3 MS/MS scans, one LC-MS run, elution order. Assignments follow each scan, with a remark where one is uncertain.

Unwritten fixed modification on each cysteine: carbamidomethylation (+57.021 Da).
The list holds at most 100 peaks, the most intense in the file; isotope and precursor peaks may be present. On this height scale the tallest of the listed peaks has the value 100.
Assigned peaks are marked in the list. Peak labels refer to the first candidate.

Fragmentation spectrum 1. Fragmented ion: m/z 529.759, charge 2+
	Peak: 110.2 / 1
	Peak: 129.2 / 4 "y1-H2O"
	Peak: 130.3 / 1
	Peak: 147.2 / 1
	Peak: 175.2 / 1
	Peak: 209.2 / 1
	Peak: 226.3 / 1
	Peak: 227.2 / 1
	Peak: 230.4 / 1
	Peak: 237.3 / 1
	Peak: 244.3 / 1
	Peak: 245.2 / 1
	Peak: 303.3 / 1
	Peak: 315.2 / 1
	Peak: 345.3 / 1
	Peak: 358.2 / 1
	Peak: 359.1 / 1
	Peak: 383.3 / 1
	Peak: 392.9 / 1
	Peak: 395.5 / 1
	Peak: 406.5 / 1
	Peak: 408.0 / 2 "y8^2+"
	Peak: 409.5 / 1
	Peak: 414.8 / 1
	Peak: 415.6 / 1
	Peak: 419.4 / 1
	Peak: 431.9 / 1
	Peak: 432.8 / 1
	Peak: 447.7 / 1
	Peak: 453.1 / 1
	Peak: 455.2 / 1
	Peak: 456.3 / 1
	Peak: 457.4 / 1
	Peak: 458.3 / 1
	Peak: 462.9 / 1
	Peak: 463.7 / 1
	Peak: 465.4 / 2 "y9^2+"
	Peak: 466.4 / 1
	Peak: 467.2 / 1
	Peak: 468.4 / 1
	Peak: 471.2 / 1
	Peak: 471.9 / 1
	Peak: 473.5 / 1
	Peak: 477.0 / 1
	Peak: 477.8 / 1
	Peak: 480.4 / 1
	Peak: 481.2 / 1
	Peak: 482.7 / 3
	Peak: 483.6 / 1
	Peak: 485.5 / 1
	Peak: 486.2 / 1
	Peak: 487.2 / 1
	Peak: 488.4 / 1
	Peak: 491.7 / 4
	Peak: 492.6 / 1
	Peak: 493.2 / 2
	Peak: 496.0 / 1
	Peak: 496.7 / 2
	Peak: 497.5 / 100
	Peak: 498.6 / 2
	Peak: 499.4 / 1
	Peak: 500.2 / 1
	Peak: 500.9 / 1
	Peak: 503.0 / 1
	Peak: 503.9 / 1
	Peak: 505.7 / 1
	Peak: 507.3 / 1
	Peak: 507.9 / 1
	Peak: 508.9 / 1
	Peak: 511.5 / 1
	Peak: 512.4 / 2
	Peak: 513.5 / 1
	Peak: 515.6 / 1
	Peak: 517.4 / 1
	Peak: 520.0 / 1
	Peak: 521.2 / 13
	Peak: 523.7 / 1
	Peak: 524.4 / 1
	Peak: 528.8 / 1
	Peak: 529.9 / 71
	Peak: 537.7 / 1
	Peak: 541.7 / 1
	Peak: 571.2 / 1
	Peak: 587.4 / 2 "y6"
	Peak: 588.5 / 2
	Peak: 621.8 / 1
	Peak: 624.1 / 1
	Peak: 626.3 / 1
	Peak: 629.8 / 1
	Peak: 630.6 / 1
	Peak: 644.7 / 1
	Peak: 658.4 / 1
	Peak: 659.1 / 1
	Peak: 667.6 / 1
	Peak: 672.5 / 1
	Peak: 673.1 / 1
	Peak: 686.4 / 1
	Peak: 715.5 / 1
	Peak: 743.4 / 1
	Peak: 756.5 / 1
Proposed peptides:
1) EDVKGDGNPK [90%]
Bond coverage: 3 of 9
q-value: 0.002
Protein match: Solute carrier family 12 member 5 (Slc12a5, Q91V14)
Organism: Mus musculus

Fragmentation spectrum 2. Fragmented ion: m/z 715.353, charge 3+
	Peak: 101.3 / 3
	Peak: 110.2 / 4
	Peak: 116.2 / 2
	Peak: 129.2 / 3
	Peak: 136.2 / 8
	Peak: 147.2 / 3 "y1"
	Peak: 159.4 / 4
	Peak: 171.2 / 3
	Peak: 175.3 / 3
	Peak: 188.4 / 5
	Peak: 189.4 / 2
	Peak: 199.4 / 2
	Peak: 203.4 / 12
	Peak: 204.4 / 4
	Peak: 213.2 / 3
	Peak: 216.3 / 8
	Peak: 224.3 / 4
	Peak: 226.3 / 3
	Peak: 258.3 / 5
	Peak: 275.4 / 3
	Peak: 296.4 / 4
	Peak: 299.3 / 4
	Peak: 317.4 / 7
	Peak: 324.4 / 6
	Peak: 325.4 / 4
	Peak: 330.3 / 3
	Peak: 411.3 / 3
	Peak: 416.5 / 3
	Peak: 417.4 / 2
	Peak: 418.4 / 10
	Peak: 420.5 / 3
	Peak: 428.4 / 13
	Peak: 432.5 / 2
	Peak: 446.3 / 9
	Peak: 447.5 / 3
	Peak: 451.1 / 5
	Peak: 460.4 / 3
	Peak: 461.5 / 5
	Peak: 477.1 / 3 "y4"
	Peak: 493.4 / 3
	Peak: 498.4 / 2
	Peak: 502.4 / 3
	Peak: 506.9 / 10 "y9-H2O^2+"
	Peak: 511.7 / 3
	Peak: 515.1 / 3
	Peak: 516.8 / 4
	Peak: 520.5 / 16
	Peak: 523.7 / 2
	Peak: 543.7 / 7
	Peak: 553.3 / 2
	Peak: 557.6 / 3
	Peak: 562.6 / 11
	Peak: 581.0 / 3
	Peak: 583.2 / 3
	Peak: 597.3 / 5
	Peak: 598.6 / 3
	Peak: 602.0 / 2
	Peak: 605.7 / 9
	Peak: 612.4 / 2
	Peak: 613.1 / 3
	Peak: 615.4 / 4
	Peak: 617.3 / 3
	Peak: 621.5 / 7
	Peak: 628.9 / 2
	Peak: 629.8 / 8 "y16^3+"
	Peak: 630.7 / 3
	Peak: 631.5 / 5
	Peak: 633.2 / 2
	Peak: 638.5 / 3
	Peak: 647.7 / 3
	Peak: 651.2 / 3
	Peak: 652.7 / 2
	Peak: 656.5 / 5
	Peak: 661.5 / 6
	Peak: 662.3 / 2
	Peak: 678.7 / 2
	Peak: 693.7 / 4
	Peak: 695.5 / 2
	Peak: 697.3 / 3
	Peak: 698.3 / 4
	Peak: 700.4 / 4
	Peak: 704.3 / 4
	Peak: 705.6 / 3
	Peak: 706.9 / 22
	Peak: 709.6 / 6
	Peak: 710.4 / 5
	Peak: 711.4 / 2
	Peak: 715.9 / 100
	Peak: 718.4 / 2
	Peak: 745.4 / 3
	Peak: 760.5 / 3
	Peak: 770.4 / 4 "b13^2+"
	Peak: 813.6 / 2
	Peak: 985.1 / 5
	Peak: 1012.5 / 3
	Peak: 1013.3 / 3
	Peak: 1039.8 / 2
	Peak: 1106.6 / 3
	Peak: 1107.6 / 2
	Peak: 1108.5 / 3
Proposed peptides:
1) QEQPDKFQIQPLSQSENK [30%]

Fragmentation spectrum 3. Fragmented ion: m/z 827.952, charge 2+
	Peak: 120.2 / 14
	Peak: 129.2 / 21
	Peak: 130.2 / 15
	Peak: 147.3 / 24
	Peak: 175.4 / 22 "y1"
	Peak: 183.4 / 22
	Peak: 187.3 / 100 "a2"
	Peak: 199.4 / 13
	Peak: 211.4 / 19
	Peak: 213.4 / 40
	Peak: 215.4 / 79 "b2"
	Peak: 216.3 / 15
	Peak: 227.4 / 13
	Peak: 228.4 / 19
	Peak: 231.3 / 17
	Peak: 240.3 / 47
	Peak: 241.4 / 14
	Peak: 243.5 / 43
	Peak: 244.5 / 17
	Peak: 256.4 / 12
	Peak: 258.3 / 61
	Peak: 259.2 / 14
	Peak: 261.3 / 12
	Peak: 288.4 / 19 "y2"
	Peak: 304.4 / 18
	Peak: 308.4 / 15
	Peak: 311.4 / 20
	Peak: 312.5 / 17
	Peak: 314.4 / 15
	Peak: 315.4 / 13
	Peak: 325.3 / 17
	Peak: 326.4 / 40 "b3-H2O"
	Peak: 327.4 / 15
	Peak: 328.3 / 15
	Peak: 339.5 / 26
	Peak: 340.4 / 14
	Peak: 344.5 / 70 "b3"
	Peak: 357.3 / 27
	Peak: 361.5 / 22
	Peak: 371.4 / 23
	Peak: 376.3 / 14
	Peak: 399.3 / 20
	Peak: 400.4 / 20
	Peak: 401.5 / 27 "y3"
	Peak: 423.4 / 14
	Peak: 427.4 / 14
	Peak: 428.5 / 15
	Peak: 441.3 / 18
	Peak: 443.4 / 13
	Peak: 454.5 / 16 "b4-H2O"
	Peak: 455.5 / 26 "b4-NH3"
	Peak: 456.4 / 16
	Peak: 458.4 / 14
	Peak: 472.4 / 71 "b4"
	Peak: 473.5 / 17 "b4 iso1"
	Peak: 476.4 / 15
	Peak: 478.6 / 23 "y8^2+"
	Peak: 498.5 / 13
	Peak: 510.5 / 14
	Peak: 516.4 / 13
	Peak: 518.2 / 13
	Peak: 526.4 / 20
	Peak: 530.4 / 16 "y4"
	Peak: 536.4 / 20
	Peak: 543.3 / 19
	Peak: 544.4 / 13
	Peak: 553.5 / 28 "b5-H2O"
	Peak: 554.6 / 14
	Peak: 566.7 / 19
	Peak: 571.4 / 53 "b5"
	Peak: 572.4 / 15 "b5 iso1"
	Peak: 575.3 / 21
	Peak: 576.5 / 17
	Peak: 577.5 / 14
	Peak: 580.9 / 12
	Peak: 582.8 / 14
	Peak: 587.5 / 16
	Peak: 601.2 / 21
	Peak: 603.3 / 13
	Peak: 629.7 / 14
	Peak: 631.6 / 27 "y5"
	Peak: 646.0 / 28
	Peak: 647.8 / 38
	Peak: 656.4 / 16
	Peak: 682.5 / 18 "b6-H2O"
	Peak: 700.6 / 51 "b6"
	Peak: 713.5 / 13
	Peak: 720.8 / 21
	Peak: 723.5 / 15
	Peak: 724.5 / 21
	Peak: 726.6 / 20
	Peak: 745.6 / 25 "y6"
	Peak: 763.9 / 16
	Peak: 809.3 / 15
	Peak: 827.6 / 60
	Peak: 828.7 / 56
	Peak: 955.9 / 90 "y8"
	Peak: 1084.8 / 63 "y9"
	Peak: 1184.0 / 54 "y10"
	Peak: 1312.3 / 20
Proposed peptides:
1) TLEQVEPLNTEILR [99%]
Bond coverage: 11 of 13
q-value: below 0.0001
Protein match: ABC-type organic anion transporter ABCA8B (Abca8b, Q8K440)
Organism: Mus musculus

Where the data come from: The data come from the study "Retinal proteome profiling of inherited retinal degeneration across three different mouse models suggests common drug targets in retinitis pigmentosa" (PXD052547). The sample was taken from Mus musculus. The sample: material: retina; genotype: RhoP23H/WT heterozygous; health: retinitis pigmentosa model (autosomal dominant). The sample was digested using trypsin. The instrument was Orbitrap Fusion Lumos, and the fragmentation method was HCD. Fragment masses are of low resolution, good to about 0.5 m/z.